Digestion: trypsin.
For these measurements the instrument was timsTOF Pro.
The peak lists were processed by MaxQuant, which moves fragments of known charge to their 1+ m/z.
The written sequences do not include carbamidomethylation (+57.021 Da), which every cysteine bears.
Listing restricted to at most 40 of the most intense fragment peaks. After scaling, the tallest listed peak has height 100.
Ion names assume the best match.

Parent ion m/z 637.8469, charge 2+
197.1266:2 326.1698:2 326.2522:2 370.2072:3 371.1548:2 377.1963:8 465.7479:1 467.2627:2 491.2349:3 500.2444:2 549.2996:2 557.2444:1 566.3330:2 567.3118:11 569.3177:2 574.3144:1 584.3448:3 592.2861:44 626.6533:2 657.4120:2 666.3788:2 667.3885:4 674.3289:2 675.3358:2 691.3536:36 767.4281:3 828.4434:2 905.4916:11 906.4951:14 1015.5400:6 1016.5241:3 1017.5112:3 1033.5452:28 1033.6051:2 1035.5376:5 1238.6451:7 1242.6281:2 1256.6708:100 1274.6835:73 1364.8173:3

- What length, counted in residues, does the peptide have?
  The peptide has 10 residues.

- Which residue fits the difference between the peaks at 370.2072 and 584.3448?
  The gap equals 214.1376 and corresponds to lysine (K) with hydroxyisobutyrylation, which has a residue mass of 214.1317.

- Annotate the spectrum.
  377.1963 (y3 +AMR), 491.2349 (y4 +N), 592.2861 (y5 +T), 691.3536 (y6 +V), 905.4916 (y7 +K[+86.0368]), 1033.5452 (y8 +Q), 370.2072 (b3 +QIQ), 584.3448 (b4 +K[+86.0368]), 674.3289 (y6-NH3), 1015.5400 (y8-H2O), 1016.5241 (y8-NH3), 566.3330 (b4-H2O), 567.3118 (b4-NH3), 666.3788 (b5-NH3), 767.4281 (b6-NH3), 1274.6835 (precursor)

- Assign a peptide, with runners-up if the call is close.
  QIQK[+86.0368]VTNAMR (highly likely, 90%)

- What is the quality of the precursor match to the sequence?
  A theoretical m/z of 637.8479 puts the error at -1.6 ppm.

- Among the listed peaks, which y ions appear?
  y3, y4, y5, y6, y7 and y8.